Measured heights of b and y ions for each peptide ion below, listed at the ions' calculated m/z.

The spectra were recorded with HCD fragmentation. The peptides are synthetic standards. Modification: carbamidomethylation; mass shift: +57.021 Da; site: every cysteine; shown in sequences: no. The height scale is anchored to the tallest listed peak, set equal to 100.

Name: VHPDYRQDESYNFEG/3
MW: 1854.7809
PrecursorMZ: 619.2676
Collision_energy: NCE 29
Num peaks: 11
205.082 8 y2
237.135 94 b2
352.150 3 y3
449.214 3 b4
506.236 3 b8^2
570.757 5 b9^2
614.273 36 b10^2
695.805 25 b11^2
752.826 100 b12^2
826.360 20 b13^2
1504.645 2 b12

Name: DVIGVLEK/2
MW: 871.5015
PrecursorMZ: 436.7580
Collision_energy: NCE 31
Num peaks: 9
147.113 14 y1
215.103 39 b2
276.155 25 y2
329.710 4 y6^2
385.208 2 b4
389.239 31 y3
488.308 9 y4
545.329 80 y5
658.413 100 y6

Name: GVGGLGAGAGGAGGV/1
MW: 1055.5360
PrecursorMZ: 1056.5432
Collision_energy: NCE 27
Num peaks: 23
232.129 5 y3
271.140 2 b4
303.166 5 y4
360.188 10 y5
384.224 6 b5
417.209 29 y6
441.246 5 b6
488.246 23 y7
512.283 13 b7
545.268 100 y8
569.304 15 b8
616.305 37 y9
640.341 36 b9
673.326 86 y10
697.363 17 b10
754.384 17 b11
786.410 15 y11
825.421 40 b12
843.432 12 y12
882.443 26 b13
900.453 43 y13
939.464 13 b14
999.522 2 y14

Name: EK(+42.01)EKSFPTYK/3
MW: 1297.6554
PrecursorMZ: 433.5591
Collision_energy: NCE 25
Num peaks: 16
147.113 5 y1
254.642 59 y4^2
300.155 3 b2
310.176 14 y2
328.176 4 y5^2
411.224 12 y3
429.198 1 b3
435.740 4 y7^2
500.261 8 y8^2
508.277 100 y4
557.293 1 b4
585.314 6 y9^2
644.325 4 b5
655.345 5 y5
742.377 7 y6
791.393 3 b6